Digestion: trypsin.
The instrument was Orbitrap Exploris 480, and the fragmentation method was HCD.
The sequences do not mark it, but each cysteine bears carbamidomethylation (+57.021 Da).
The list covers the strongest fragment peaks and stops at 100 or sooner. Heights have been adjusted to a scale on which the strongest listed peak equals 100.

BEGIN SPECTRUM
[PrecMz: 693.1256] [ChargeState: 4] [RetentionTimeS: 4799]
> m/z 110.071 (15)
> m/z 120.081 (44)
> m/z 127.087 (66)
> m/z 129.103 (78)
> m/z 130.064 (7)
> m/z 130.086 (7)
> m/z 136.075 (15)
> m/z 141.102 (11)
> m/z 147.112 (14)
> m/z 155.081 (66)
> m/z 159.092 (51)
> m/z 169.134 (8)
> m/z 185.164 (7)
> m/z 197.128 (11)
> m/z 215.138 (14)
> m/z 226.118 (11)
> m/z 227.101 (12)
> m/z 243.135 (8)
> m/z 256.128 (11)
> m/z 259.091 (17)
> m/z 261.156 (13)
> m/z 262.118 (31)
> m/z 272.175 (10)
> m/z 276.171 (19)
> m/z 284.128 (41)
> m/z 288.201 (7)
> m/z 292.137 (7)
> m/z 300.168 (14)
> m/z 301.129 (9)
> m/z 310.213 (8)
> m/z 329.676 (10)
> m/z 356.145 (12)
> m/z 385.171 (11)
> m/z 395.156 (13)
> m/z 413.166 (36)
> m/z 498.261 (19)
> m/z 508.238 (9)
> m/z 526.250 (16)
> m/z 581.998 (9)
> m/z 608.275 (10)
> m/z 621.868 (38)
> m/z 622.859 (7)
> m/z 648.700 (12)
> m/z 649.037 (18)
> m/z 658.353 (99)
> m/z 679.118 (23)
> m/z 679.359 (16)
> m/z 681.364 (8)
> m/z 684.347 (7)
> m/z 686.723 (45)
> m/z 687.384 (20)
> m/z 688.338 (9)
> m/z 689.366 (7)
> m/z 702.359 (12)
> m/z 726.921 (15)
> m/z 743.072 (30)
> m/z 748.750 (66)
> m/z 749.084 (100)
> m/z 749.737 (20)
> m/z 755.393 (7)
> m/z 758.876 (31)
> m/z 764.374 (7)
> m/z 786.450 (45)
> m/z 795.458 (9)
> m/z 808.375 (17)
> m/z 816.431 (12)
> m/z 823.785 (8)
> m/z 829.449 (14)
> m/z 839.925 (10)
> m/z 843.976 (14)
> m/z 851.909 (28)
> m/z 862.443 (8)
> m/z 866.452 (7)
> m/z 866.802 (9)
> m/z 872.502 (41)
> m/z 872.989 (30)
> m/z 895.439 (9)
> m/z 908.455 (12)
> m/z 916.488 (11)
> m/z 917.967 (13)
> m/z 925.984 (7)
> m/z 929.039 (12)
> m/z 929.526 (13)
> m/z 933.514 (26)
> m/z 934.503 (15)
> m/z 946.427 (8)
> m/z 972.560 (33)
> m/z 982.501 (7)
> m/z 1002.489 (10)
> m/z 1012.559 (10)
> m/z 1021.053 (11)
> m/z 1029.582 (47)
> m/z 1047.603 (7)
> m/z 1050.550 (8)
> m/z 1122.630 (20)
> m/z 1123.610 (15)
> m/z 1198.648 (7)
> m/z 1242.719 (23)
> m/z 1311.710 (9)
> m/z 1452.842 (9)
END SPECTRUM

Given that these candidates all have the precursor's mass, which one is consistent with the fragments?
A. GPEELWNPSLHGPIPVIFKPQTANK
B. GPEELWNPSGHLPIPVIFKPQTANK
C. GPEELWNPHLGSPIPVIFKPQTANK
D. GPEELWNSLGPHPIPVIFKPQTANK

Choose D, GPEELWNSLGPHPIPVIFKPQTANK. Matching the b and y ions to the spectrum gives 23 for A, 23 for B, 23 for C and 28 for D.

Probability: 0.99
Assigned peaks: 110.071 = imm H; 120.081 = imm F; 127.087 = a2; 129.103 = y1-H2O; 130.086 = y1-NH3; 147.112 = y1; 155.081 = b2; 159.092 = imm W; 169.134 = int(PV-CO); 197.128 = int(PV); 215.138 = int(EL-CO); 226.118 = int(PQ); 227.101 = int(PE); 243.135 = int(EL); 256.128 = a3; 259.091 = int(EE); 261.156 = y2; 272.175 = int(LW-CO); 276.171 = int(FK); 284.128 = b3; 300.168 = int(LW); 301.129 = int(WN); 310.213 = int(IPV); 329.676 = y6 2+; 356.145 = int(PEE); 385.171 = a4; 395.156 = b4-H2O; 413.166 = b4; 508.238 = b5-H2O; 526.250 = b5; 581.998 = y16 3+; 621.868 = y11 2+; 648.700 = y18 3+; 649.037 = y18 3+ isotope; 658.353 = y6; 686.723 = y19 3+; 726.921 = y13 2+; 748.750 = y20 3+; 749.084 = y20 3+ isotope; 755.393 = b14-H2O 2+; 764.374 = b14 2+; 786.450 = y7; 795.458 = y14 2+; 808.375 = b7-H2O; 829.449 = y22 3+; 843.976 = y15 2+; 862.443 = b16 2+; 872.502 = y16 2+; 916.488 = y8-NH3; 929.039 = y17 2+; 933.514 = y8; 972.560 = y18 2+; 1021.053 = y19-NH3 2+; 1029.582 = y19 2+; 1122.630 = y20 2+; 1242.719 = y11; 1452.842 = y13